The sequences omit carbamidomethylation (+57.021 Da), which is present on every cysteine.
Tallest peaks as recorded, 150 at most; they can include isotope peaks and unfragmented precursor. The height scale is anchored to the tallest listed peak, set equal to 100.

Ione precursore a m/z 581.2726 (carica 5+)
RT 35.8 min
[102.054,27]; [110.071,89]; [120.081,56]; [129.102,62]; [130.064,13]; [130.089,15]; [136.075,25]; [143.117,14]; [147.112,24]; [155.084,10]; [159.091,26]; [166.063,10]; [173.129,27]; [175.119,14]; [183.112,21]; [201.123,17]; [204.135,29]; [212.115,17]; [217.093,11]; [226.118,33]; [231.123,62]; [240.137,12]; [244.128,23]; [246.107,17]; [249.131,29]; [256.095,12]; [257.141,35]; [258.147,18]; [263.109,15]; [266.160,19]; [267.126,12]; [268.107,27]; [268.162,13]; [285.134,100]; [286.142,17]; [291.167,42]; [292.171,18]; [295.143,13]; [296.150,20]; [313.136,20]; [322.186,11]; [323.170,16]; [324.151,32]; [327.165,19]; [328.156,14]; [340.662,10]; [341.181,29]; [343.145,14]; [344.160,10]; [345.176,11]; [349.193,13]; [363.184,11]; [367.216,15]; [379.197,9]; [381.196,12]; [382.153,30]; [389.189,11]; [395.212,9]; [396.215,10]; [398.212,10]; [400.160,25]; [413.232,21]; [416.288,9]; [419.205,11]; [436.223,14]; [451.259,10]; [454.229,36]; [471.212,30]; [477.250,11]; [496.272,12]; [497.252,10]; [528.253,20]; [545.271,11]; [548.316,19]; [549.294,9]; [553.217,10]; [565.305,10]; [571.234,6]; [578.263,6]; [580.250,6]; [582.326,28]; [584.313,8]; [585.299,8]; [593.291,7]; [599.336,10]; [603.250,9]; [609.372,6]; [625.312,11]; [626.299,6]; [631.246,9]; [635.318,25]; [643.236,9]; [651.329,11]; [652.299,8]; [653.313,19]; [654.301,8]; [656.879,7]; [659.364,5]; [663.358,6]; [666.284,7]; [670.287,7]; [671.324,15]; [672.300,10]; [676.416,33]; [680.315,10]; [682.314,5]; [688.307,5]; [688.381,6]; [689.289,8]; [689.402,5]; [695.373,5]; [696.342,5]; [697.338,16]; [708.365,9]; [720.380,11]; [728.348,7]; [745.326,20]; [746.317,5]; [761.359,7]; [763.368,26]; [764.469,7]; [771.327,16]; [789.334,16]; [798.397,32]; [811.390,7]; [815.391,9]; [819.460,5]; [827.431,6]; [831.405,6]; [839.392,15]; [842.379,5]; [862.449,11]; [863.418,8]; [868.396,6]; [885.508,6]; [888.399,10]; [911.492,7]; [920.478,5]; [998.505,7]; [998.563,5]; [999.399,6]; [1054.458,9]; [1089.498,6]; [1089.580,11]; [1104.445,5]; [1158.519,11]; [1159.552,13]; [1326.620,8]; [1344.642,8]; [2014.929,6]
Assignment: KHFDCTVEGSIFHWCSLTDKYSGK 0.90
Chemical formula: C129H188N34O39S2 | Cleavages seen: 14 of 23 | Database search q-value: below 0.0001 | From protein: Epididymal protein 52 (EP52-c1, O97690) | Position in protein: 392-415 | Taxon: Oryctolagus cuniculus | Measured neutral mass: 2901.327 Da | Stretches of unproven order: K1-H2, C5-T6, E8-H13, W14-C15, D19-K20
Annotated peaks:
102.054  immonium E
110.071  immonium H
120.081  immonium F
129.102  y1-H2O
136.075  immonium Y
147.112  y1
159.091  immonium W
204.135  y2
249.131  b2-NH3
258.147  int GSI
266.160  b2
291.167  y3
292.171  y3 isotope
327.165  int TDK-H2O
340.662  y6-NH3++
345.176  int TDK
379.197  int KYS
395.212  b3-H2O
400.160  int HFD
413.232  b3
436.223  y4-H2O
454.229  y4
471.212  int FHW
528.253  b4
565.305  y5-NH3
631.246  int FHWC
670.287  b5-H2O
680.315  y6-NH3
697.338  y6
771.327  b6-H2O
789.334  b6
798.397  y7
888.399  b7
911.492  y8
998.505  y9
1326.620  y11-H2O
1344.642  y11
2014.929  y17

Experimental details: Sampled organism(s): Oryctolagus cuniculus cuniculus. Sample conditions: strain: paternal line R; material: spermatozoa. The protein sample was treated with trypsin for digestion. Recorded on TripleTOF 5600.